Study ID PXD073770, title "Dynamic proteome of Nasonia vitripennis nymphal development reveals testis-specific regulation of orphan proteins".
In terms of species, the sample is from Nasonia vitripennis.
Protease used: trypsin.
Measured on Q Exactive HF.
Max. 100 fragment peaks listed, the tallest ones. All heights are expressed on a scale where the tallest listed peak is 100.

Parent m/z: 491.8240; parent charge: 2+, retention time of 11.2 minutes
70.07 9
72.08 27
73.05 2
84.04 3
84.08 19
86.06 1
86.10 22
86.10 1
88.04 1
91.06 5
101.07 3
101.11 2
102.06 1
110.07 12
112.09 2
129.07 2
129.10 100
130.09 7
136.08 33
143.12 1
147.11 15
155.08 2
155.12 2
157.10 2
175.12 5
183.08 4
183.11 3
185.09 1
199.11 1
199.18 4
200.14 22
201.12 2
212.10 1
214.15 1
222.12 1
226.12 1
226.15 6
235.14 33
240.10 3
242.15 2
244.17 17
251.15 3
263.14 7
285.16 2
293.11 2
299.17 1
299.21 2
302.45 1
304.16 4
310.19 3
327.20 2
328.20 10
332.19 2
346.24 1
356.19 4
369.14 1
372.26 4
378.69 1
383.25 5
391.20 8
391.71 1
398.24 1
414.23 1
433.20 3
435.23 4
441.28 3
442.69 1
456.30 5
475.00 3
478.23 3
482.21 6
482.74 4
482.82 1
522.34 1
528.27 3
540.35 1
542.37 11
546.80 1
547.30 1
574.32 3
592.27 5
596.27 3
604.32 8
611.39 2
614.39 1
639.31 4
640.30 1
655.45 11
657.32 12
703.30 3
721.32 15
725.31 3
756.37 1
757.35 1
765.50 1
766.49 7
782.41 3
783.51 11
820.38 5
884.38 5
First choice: AKQLGLKPK 99%
Molecular formula: C45H83N13O11
Theoretical neutral mass: 981.6335 Da
Precursor error: -0.1 ppm
Explained intensity: 49%
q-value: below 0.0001
From protein: acetyl-CoA C-acyltransferase (100115579, A0A7M7GBC1)
Residues: 320-328
Protein's organism: Nasonia vitripennis
Measured neutral mass: 981.633 Da
Residues the ladder does not order: G5-L6
Annotation:
70.07: immonium P
84.04: immonium Q-17
84.08: immonium K-17
86.10: immonium L/I
101.07: immonium Q
101.11: immonium K
129.10: y1-18
130.09: y1-17
147.11: y1
183.11: b2-17
200.14: b2
226.15: y2-18
244.17: y2
299.17: QLG internal
299.21: GLK internal
310.19: b3-18
328.20: b3
372.26: y3
441.28: b4
456.30: y8^2+
482.82: parent-18^2+
542.37: y5
611.39: b6
655.45: y6
766.49: y7-17
783.51: y7